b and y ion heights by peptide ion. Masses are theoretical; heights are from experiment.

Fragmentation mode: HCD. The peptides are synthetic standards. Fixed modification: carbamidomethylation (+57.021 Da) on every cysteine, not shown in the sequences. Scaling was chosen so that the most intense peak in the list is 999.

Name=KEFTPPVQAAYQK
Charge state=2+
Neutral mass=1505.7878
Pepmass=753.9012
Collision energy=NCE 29
n;m/z;intensité;attribution
1;147.113;84;y1
2;258.145;233;b2
3;275.171;93;y2
4;350.687;3;b6(2+)
5;400.221;2;b7(2+)
6;405.213;130;b3
7;438.235;103;y3
8;452.748;9;y8(2+)
9;464.250;19;b8(2+)
10;499.769;64;b9(2+)
11;501.274;244;y9(2+)
12;506.261;398;b4
13;509.272;70;y4
14;535.287;37;b10(2+)
15;551.798;17;y10(2+)
16;580.309;75;y5
17;603.314;28;b5
18;616.819;14;b11(2+)
19;625.332;4;y11(2+)
20;680.848;13;b12(2+)
21;689.854;6;y12(2+)
22;700.366;6;b6
23;708.367;57;y6
24;799.435;34;b7
25;807.436;17;y7
26;904.489;125;y8
27;927.493;23;b8
28;998.531;25;b9
29;1001.541;999;y9
30;1069.568;62;b10
31;1102.589;141;y10
32;1232.631;61;b11
33;1249.658;158;y11
34;1360.690;39;b12
35;1378.700;78;y12
END

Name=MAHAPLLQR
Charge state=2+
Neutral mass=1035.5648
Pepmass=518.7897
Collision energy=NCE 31
n;m/z;intensité;attribution
1;175.119;76;y1
2;303.178;11;y2
3;340.144;372;b3
4;411.181;138;b4
5;417.751;380;y7(2+)
6;453.269;83;y8(2+)
7;529.346;12;y4
8;626.398;999;y5
9;697.436;445;y6
10;834.494;74;y7
11;905.532;39;y8
END

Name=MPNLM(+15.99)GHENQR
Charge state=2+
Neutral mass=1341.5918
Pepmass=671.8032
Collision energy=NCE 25
n;m/z;intensité;attribution
1;175.119;103;y1
2;343.143;87;b3
3;417.220;73;y3
4;456.228;69;b4
5;500.735;77;y8(2+)
6;557.757;382;y9(2+)
7;603.263;69;b5
8;606.283;999;y10(2+)
9;683.322;70;y5
10;740.343;364;y6
11;887.379;217;y7
12;1114.506;97;y9
13;1211.559;64;y10
END

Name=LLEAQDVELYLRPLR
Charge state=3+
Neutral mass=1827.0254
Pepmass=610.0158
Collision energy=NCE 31
n;m/z;intensité;attribution
1;175.119;83;y1
2;227.175;216;b2
3;356.218;55;b3
4;385.256;34;y3
5;465.798;44;y7(2+)
6;530.319;69;y8(2+)
7;555.314;29;b5
8;579.853;105;y9(2+)
9;637.367;159;y10(2+)
10;701.396;245;y11(2+)
11;736.915;462;y12(2+)
12;801.436;999;y13(2+)
13;857.978;195;y14(2+)
END

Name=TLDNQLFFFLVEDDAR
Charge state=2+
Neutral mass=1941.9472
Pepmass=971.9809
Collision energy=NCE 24
n;m/z;intensité;attribution
1;175.119;47;y1
2;215.139;146;b2
3;246.156;155;y2
4;330.166;105;b3
5;361.183;89;y3
6;444.209;112;b4
7;476.210;180;y4
8;572.267;312;b5
9;605.253;524;y5
10;685.352;228;b6
11;686.351;65;y11(2+)
12;704.321;465;y6
13;807.402;13;y13(2+)
14;817.405;482;y7
15;832.420;110;b7
16;864.915;19;y14(2+)
17;964.473;708;y8
18;979.488;74;b8
19;1111.542;838;y9
20;1126.557;60;b9
21;1239.641;44;b10
22;1258.610;999;y10
23;1338.709;36;b11
24;1371.694;430;y11
25;1467.752;16;b12
26;1499.753;70;y12
27;1613.796;43;y13
28;1728.823;62;y14
END

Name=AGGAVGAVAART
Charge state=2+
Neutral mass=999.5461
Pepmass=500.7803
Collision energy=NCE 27
n;m/z;intensité;attribution
1;120.066;3;y1
2;129.066;30;b2
3;186.087;194;b3
4;257.124;596;b4
5;276.167;28;y2
6;294.677;2;y6(2+)
7;323.188;2;y7(2+)
8;347.204;70;y3
9;356.193;259;b5
10;372.722;39;y8(2+)
11;408.240;5;y9(2+)
12;413.214;49;b6
13;418.241;195;y4
14;436.751;6;y10(2+)
15;441.251;23;b11(2+)
16;465.262;5;y11(2+)
17;484.251;58;b7
18;517.309;201;y5
19;583.320;22;b8
20;588.346;139;y6
21;645.368;999;y7
22;654.357;9;b9
23;725.394;3;b10
24;744.436;261;y8
25;815.473;16;y9
26;872.495;17;y10
27;881.495;1;b11
28;929.516;8;y11
END

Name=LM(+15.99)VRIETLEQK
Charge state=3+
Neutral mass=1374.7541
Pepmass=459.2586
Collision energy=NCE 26
n;m/z;intensité;attribution
1;147.113;89;y1
2;258.652;53;b4(2+)
3;259.153;28;y4(2+)
4;261.127;94;b2
5;275.171;114;y2
6;309.676;7;y5(2+)
7;315.194;8;b5(2+)
8;379.715;58;b6(2+)
9;404.214;51;y3
10;430.239;57;b7(2+)
11;430.740;23;y7(2+)
12;486.781;23;b8(2+)
13;508.790;97;y8(2+)
14;516.296;38;b4
15;517.298;81;y4
16;551.302;32;b9(2+)
17;558.325;999;y9(2+)
18;618.346;110;y5
19;629.380;20;b5
20;631.842;972;y10(2+)
21;747.388;32;y6
22;758.423;34;b6
23;859.471;121;b7
24;860.472;74;y7
25;972.555;47;b8
26;1101.597;26;b9
END

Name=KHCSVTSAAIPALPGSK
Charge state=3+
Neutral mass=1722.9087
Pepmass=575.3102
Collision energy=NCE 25
n;m/z;intensité;attribution
1;147.113;42;y1
2;234.145;7;y2
3;335.200;431;y7(2+)
4;357.174;8;b6(2+)
5;388.219;147;y4
6;391.742;29;y8(2+)
7;400.690;9;b7(2+)
8;427.261;8;y9(2+)
9;436.208;154;b8(2+)
10;471.727;567;b9(2+)
11;501.303;34;y5
12;528.269;244;b10(2+)
13;572.340;38;y6
14;576.795;8;b11(2+)
15;612.314;7;b12(2+)
16;668.856;10;b13(2+)
17;669.393;999;y7
18;713.340;15;b6
19;782.477;52;y8
20;798.414;21;y16(2+)
21;800.372;10;b7
22;853.514;39;y9
23;871.409;42;b8
24;924.551;8;y10
25;942.446;352;b9
26;1055.530;141;b10
END

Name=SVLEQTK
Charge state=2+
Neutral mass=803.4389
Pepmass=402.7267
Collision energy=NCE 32
n;m/z;intensité;attribution
1;147.113;75;y1
2;187.108;311;b2
3;248.160;265;y2
4;300.192;9;b3
5;309.676;26;y5(2+)
6;376.219;197;y3
7;505.262;320;y4
8;618.346;999;y5
9;717.414;20;y6
END

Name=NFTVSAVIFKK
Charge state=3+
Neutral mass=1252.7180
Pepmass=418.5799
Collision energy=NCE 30
n;m/z;intensité;attribution
1;147.113;196;y1
2;211.642;25;y3(2+)
3;262.119;134;b2
4;268.184;101;y4(2+)
5;275.208;314;y2
6;317.718;72;y5(2+)
7;353.237;65;y6(2+)
8;363.166;26;b3
9;396.753;380;y7(2+)
10;422.276;634;y3
11;446.287;275;y8(2+)
12;496.811;109;y9(2+)
13;535.360;699;y4
14;634.429;252;y5
15;705.466;246;y6
16;792.498;999;y7
17;891.566;116;y8
END

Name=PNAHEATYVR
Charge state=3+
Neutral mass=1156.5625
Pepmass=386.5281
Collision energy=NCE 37
n;m/z;intensité;attribution
1;175.119;999;y1
2;210.603;303;b4(2+)
3;212.103;240;b2
4;274.187;274;y2
5;275.124;211;b5(2+)
6;283.140;300;b3
7;420.199;457;b4
8;437.251;457;y3
9;438.222;208;y7(2+)
10;538.298;639;y4
11;549.242;45;b5
12;609.336;762;y5
13;738.378;756;y6
14;875.437;97;y7
END

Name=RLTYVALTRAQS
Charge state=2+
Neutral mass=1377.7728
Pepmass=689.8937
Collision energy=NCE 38
n;m/z;intensité;attribution
1;106.050;261;y1
2;234.108;91;y2
3;270.192;177;b2
4;371.240;139;b3
5;459.774;70;b8(2+)
6;461.247;97;y4
7;534.303;121;b4
8;537.825;658;b9(2+)
9;562.294;145;y5
10;573.343;191;b10(2+)
11;633.372;572;b5
12;637.372;483;b11(2+)
13;675.378;241;y6
14;704.409;999;b6
15;746.416;461;y7
16;817.493;635;b7
17;845.484;338;y8
18;918.541;286;b8
19;1008.547;318;y9
20;1109.595;673;y10
21;1222.679;473;y11
END

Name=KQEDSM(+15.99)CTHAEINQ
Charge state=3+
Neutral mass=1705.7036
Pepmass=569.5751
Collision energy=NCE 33
n;m/z;intensité;attribution
1;147.076;464;y1
2;257.161;25;b2
3;261.119;82;y2
4;368.153;9;b6(2+)
5;386.203;31;b3
6;501.230;96;b4
7;567.221;198;b9(2+)
8;588.262;63;b5
9;602.740;242;b10(2+)
10;603.748;31;y10(2+)
11;667.261;999;b11(2+)
12;723.803;188;b12(2+)
13;735.298;31;b6
14;780.825;154;b13(2+)
15;996.376;20;b8
16;1133.435;7;b9
END